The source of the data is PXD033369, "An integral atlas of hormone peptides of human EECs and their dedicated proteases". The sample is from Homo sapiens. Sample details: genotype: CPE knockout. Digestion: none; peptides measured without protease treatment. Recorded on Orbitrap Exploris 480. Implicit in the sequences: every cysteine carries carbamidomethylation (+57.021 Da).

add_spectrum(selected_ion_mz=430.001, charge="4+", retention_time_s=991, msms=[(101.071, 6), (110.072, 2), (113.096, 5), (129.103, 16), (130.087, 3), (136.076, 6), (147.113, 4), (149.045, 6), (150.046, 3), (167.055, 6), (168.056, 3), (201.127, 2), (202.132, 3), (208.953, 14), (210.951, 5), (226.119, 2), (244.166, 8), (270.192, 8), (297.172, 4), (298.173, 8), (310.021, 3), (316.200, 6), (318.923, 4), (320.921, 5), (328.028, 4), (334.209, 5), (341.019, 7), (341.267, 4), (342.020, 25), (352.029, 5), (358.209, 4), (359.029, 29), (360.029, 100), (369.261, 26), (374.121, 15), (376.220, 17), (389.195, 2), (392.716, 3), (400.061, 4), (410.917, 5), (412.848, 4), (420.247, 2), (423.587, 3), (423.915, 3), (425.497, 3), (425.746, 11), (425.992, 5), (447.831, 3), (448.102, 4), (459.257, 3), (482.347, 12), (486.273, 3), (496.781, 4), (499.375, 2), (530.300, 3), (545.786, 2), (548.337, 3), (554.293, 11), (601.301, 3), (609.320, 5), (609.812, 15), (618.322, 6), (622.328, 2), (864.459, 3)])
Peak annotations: y1 +K (147.113); y2 +P (244.166); y4 +NT (459.257); y7 +NKY (864.459); y8²⁺ +K (496.781); y9²⁺ +D (554.293); y10²⁺ +Q (618.322); b2 +RL (270.192); b3 +V (369.261); b4 +I (482.347); b9²⁺ (548.337); b10³⁺ +Y (420.247); y1-H2O (129.103); y1-NH3 (130.087); y9-NH3²⁺ (545.786); y10-H2O²⁺ (609.320); y10-NH3²⁺ (609.812); a3 (341.267); p-H2O⁴⁺ (425.497); p-NH3⁴⁺ (425.746); imm(Q) (101.071); imm(Y) (136.076)
Putative IDs:
- RLVIQDKNKYNTPK (99%)
Formula: C76H129N23O22
Protein match: Large ribosomal subunit protein uL18 (RPL5, P46777)
Protein positions: 35-48
Precursor neutral mass: 1715.975 Da
Stretches of unproven order: R1-L2, N8-K9, N11-T12